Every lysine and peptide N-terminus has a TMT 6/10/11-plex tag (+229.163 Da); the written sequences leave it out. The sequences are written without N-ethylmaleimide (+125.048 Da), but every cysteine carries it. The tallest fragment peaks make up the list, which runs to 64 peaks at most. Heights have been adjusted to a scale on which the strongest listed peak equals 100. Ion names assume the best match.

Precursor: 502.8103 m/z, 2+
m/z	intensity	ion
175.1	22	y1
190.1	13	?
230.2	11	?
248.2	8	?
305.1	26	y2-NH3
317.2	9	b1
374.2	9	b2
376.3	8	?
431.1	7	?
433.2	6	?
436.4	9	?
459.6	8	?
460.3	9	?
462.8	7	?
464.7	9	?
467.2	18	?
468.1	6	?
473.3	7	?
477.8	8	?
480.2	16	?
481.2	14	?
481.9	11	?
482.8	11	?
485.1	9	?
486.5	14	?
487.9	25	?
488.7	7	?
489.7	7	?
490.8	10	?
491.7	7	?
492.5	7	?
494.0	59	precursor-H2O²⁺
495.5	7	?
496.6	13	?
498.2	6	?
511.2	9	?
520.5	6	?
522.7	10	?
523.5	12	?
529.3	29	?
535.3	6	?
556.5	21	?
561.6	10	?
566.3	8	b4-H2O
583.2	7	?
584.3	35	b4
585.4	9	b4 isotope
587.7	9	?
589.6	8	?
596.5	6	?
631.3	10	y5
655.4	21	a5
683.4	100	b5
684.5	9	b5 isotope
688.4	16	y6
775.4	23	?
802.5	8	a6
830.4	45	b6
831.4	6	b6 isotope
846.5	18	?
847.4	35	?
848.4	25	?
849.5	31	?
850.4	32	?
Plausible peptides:
1) SGPLVFR - highly likely, 90%
Chemical formula: C44[13C]4H78N11[15N]O11
Precursor error: +4.3 ppm
Intensity explained: 40%
Cleavages seen: 5 of 6
Protein's organism: Mus musculus
Order not fixed by the main ion series: P3-L4

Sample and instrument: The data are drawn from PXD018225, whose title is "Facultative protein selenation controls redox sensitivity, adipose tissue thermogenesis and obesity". Organism of origin: Mus musculus. For digestion, trypsin was used. MS instrument: LTQ Orbitrap Velos | fragmentation: CID. Fragment masses are of low resolution, good to about 0.5 m/z.